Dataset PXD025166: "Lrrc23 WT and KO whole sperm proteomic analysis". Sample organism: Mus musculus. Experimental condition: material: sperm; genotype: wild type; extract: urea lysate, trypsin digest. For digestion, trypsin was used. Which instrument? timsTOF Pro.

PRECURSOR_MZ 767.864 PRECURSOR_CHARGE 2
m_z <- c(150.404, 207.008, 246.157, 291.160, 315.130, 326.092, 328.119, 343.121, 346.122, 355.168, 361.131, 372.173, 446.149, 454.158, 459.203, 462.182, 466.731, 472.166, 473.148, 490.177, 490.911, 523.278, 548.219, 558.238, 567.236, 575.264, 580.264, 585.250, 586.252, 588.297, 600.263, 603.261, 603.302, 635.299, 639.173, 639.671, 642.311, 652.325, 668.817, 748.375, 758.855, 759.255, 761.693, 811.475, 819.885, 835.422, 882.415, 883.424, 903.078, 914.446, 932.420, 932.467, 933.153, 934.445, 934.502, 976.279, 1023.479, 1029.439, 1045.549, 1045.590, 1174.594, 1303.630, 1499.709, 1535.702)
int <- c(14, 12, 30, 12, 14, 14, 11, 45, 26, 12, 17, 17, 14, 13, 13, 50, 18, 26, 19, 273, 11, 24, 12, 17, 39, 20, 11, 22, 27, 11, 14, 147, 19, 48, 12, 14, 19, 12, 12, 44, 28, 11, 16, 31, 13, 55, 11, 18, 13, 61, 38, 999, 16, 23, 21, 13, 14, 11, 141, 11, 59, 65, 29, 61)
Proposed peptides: {"[Carbamidomethyl]-SSEELPSLENTGSK": "55%"}
Interpreted peaks:
mz,ion
343.121,b3-18
346.122,internal SEE
361.131,b3
372.173,internal EEL
462.182,a4
466.731,y9^2+
472.166,b4-18
490.177,b4
523.278,y10^2+
575.264,a5
585.250,b5-18
603.261,b5
635.299,y6
642.311,internal PSLENT
652.325,y12^2+
748.375,y7
758.855,precursor-18^2+
835.422,y8
882.415,b8-18
914.446,y9-18
932.467,y9
1045.549,y10
1174.594,y11
1303.630,y12